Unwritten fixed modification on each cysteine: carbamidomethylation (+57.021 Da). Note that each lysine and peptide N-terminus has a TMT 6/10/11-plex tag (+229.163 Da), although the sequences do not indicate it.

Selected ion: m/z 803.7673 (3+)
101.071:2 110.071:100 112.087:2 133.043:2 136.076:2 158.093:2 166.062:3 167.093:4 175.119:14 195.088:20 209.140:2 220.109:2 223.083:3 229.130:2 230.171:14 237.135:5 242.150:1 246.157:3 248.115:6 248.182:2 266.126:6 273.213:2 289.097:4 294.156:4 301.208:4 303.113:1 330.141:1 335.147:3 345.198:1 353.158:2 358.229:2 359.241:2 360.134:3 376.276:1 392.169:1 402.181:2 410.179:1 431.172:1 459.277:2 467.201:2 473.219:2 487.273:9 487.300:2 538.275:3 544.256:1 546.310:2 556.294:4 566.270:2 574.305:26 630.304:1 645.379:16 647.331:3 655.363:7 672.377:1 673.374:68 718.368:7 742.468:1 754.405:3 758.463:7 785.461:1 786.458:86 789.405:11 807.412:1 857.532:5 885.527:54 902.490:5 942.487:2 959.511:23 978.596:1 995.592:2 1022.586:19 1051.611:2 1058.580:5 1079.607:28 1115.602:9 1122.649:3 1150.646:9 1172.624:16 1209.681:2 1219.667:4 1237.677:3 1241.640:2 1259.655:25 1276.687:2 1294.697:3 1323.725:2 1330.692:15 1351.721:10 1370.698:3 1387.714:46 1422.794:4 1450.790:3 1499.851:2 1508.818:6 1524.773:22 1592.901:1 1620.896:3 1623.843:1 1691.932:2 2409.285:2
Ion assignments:
Imm-H 110.07
b6 786.46
b5 673.37
b7 885.53
y15 1387.71
b9 1079.61
b4 574.31
y13 1259.66
y9 959.51
y16 1524.77
int HG 195.09
b8 1022.59
y12 1172.62
a5 645.38
y14 1330.69
y1 175.12
cleaved tag 230.17
y7 789.41
b13 1351.72
b3 487.27
b10 1150.65
y11 1115.60
b5-H2O 655.36
a6 758.46
y6 718.37
int HGA 266.13
y10 1058.58
a7 857.53
int VH 237.14
y8 902.49
b4-H2O 556.29
int VHG 294.16
b1 301.21
a14 1422.79
int CQ 289.10
b11-H2O 1219.67
int HG-CO 167.09
b11 1237.68
y15-NH3 1370.70
y2 246.16
b14 1450.79
b12 1294.70
b15++ 754.41
b16 1620.90
y5 647.33
a10 1122.65
int ACQ 360.13
b12-H2O 1276.69
a1 273.21
y4 487.30
int HGAS 353.16
a13 1323.73
b17 1691.93
a4 546.31
a3 459.28
y3 359.24
Imm-Q 101.07
y1-NH3 158.09
int VH-CO 209.14
Imm-C(cam) 133.04
int ACQI 473.22
y13-H2O 1241.64
y2-NH3 229.13
int CQI 402.18
p 2409.29
y9-NH3 942.49
b2 358.23
a9 1051.61
a11 1209.68
Imm-R-NH3 112.09
y17 1623.84
int AACQ 431.17
int QI 242.15
int AAC 303.11
a16 1592.90
y5-NH3 630.30
Peptide candidates:
#1 AGESVLVHGASGGVGLAACQIAR (99%)
Elemental formula: C99[13C]4H174N31[15N]O32S | Calculated mass: 2408.2797 Da | Precursor error: +0.1 ppm | Share of listed intensity explained: 94% | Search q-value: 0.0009 | Measured neutral mass: 2408.280 Da

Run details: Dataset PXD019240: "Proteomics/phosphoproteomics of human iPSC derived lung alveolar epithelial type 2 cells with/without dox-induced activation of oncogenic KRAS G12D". Species: Homo sapiens. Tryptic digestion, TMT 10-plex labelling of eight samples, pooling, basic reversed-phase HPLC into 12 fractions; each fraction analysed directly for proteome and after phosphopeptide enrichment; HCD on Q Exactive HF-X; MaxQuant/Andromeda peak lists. Experimental condition: strain: iPSC line with NKX2-1 GFP and SFTPC tdTomato reporters; material: iPSC-derived alveolar epithelial type 2 cells; genotype: doxycycline-inducible KRAS G12D in AAVS1; extract: whole proteome; tmt mix: doxycycline vs vehicle. Proteins were proteolysed with trypsin. The measurements were made on Q Exactive HF-X. The software merged each recognised isotope cluster into one peak at charge 1.